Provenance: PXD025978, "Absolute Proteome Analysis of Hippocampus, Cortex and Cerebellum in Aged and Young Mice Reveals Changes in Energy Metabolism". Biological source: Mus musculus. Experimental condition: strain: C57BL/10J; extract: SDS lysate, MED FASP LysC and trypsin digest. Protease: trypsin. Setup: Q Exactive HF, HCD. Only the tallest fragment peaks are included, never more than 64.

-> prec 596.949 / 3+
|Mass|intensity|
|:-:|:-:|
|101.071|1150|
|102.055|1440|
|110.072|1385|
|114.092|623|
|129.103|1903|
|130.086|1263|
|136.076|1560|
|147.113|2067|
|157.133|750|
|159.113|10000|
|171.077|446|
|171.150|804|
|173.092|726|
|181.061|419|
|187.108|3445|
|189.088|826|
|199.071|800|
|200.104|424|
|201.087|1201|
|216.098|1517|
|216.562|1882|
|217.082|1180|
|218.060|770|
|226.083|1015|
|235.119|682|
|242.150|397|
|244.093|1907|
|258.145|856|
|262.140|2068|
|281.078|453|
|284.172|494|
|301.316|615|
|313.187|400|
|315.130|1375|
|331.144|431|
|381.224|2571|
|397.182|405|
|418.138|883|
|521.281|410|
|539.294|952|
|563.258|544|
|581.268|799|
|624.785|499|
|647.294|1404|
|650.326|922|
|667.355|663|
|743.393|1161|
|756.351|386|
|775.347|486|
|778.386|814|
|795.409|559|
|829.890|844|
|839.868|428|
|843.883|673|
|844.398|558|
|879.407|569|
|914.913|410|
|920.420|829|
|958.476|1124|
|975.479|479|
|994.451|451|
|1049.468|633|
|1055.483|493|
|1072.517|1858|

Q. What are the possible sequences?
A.
#1 SVAENCINYQQGTPHK [secure]

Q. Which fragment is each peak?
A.
- imm. Q, 101.071
- imm. E, 102.055
- imm. H, 110.072
- y1-H2O, 129.103
- y1-NH3, 130.086
- imm. Y, 136.076
- y1, 147.113
- a2, 159.113
- int(AE-CO), 173.092
- b2, 187.108
- int(AE), 201.087
- int(EN-CO), 216.098
- int(NC), 218.060
- int(EN-H2O), 226.083
- int(PH), 235.119
- int(EN), 244.093
- b3, 258.145
- y2, 284.172
- int(AEN), 315.130
- int(NCI), 331.144
- y3, 381.224
- int(AENC), 418.138
- y5-H2O, 521.281
- y5, 539.294
- y6-NH3, 650.326
- y6, 667.355
- y7-NH3, 778.386
- y7, 795.409
- y8, 958.476
- y9-NH3, 1055.483
- y9, 1072.517

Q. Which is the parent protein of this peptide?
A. Latexin (Lxn, P70202), residues 15 to 30.

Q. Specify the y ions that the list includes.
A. y1, y2, y3, y5, y6, y7, y8 and y9.

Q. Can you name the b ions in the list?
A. b2 and b3.

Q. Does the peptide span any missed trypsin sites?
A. There are none.